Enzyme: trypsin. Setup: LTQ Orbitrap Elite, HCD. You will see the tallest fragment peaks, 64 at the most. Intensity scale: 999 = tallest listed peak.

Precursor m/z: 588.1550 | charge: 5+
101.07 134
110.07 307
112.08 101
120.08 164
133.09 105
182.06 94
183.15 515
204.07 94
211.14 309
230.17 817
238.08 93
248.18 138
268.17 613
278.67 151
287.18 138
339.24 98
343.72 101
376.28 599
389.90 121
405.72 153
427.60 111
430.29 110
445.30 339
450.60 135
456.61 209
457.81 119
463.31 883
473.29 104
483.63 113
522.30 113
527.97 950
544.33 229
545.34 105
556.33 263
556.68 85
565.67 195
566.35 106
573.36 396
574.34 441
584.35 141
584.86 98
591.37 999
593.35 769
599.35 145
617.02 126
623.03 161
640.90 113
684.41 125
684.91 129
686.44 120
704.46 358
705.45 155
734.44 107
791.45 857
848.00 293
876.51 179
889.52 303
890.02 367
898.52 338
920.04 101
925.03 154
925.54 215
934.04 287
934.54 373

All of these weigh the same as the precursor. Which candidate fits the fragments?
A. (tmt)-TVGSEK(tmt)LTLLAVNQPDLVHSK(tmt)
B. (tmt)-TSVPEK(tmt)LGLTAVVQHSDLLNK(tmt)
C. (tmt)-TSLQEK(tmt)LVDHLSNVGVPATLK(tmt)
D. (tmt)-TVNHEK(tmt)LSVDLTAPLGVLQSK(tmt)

The answer is D. Matches (b and y ions) = 4 for A, 2 for B, 2 for C and 21 for D.

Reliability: 99%
Annotated peaks:
m/z 101.07: Q immonium
m/z 110.07: H immonium
m/z 183.15: internal PL-CO
m/z 211.14: internal PL
m/z 230.17: whole tag
m/z 268.17: internal PLG
m/z 287.18: y3-H2O²⁺
m/z 343.72: y4-H2O²⁺
m/z 376.28: y1
m/z 389.90: b6³⁺
m/z 405.72: b5²⁺
m/z 427.60: b7³⁺
m/z 430.29: b2
m/z 445.30: y2-H2O
m/z 456.61: b8³⁺
m/z 463.31: y2
m/z 527.97: b10³⁺
m/z 544.33: b3
m/z 565.67: b11³⁺
m/z 573.36: y3-H2O
m/z 574.34: y3-NH3
m/z 584.35: b6²⁺
m/z 591.37: y3
m/z 599.35: b12³⁺
m/z 623.03: b13³⁺
m/z 640.90: b7²⁺
m/z 684.41: b8²⁺
m/z 684.91: b8²⁺ M+1
m/z 686.44: y4-H2O
m/z 704.46: y4
m/z 791.45: b10²⁺
m/z 848.00: b11²⁺
m/z 889.52: b12-H2O²⁺
m/z 890.02: b12-NH3²⁺
m/z 898.52: b12²⁺
m/z 925.03: b13-H2O²⁺
m/z 925.54: b13-H2O²⁺ M+1
m/z 934.04: b13²⁺
m/z 934.54: b13²⁺ M+1